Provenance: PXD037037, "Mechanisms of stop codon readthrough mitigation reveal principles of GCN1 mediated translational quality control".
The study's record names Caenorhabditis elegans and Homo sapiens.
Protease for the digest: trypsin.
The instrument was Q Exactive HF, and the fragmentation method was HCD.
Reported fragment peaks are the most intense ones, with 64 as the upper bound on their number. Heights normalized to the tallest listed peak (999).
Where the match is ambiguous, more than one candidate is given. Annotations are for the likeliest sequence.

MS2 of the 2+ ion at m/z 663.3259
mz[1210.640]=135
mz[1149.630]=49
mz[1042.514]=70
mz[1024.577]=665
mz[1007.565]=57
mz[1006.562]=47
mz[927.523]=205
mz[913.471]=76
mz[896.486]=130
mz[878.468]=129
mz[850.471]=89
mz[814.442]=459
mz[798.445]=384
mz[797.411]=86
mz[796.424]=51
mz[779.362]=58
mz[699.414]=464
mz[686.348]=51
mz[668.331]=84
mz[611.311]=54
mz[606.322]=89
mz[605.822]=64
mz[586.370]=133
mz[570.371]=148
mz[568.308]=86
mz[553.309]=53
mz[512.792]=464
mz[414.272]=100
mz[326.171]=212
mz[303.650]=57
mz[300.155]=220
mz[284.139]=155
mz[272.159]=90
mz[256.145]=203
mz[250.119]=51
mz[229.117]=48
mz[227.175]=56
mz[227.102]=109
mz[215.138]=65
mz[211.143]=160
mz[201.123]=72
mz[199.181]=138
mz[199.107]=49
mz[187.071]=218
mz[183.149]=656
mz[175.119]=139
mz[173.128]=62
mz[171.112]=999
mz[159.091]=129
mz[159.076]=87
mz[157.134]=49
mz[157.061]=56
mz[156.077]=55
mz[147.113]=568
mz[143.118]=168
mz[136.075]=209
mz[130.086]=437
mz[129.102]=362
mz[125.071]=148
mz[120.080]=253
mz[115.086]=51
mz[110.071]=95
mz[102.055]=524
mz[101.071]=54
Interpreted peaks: y1 +R at 175.119; y5 at 586.370; y7 +PD at 798.445; y8 +D at 913.471; y9 +E at 1042.514; b2 +PW at 284.139; a2 at 256.145; immonium Q at 101.071; immonium E at 102.055; immonium W at 159.091
Plausible peptides:
* PWEDPDLLQGR: 80%
Neutral mass: 1324.637 Da